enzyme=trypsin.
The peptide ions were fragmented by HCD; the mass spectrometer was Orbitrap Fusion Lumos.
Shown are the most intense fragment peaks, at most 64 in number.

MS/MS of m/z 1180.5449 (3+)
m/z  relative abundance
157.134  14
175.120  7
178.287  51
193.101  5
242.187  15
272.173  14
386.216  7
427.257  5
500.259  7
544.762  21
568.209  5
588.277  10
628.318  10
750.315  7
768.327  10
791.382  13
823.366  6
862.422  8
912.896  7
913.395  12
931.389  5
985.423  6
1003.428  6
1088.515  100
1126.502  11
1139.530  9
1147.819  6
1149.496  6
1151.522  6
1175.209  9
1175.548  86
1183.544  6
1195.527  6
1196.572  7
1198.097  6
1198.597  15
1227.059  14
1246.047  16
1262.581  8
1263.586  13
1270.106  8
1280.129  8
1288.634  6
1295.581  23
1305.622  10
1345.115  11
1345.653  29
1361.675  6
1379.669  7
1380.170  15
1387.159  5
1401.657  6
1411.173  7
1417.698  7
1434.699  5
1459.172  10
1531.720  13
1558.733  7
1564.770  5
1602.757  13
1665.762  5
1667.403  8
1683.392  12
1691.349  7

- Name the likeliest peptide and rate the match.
  FM[+15.9949]SDASIYAFLSM[+15.9949]EQAIADAGLSPEAYQNNPR
How sure: high

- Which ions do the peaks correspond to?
  175.120 (y1), 272.173 (y2), 386.216 (y3), 500.259 (y4), 628.318 (y5), 791.382 (y6), 862.422 (y7), 1088.515 (y9), 544.762 (y9^2), 1175.548 (y10), 588.277 (y10^2), 1288.634 (y11), 1345.653 (y12), 1531.720 (y14), 1602.757 (y15), 1139.530 (y21^2), 568.209 (b5), 768.327 (b7), 931.389 (b8), 1149.496 (b10), 1262.581 (b11), 750.315 (b7-H2O)

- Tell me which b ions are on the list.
  b5, b7, b8, b10 and b11.

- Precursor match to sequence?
  By calculation the m/z is 1180.5413, which means an error of +3.0 ppm.

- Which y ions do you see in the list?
  y1, y2, y3, y4, y5, y6, y7, y9, y10, y11, y12, y14, y15 and y21.